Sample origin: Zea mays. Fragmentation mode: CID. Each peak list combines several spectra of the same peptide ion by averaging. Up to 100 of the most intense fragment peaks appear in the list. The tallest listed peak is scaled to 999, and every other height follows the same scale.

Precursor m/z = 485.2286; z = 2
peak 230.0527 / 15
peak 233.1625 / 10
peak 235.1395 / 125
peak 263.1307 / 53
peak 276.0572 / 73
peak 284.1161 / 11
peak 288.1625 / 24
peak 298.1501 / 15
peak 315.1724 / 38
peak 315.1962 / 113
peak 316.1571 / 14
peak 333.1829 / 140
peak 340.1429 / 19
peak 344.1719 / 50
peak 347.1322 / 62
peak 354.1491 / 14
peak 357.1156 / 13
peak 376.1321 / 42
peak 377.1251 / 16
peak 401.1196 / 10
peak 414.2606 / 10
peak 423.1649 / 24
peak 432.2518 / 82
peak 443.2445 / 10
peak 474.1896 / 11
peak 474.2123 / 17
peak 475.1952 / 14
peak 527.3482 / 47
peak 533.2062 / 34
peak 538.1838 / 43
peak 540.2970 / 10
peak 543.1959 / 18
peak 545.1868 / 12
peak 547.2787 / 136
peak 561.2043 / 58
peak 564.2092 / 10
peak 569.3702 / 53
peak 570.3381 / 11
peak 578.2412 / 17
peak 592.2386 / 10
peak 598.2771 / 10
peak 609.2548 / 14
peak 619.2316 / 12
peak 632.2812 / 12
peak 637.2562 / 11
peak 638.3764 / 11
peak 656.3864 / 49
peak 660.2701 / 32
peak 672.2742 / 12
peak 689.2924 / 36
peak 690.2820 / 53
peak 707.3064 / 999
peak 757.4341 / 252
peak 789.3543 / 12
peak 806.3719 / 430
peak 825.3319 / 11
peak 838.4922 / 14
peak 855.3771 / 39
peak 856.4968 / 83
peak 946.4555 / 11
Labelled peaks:
  333.1829 y2
  432.2518 y3
  547.2787 y4
  707.3064 y5
  354.1491 y5 2+
  806.3719 y6
  263.1307 b2
  423.1649 b3
  538.1838 b4
  637.2562 b5
  315.1724 y2-H2O
  316.1571 y2-NH3
  689.2924 y5-H2O
  690.2820 y5-NH3
  789.3543 y6-NH3
  619.2316 b5-H2O
  235.1395 a2
  609.2548 a5
  276.0572 internal-C[Carbamidomethyl]D
  474.1896 internal-VC[Carbamidomethyl]DV
  561.2043 internal-C[Carbamidomethyl]DVW
Best hit: YVC[Carbamidomethyl]DVWK (confidence 99%)
PTMs: carbamidomethylation on C3
Elemental formula: C45H64N10O12S
Intensity explained: 66%
Source protein: DIMBOA UDP-glucosyltransferase BX9 (BX9, B4G072)
Organism: Zea mays
Residues the ladder does not order: W6-K7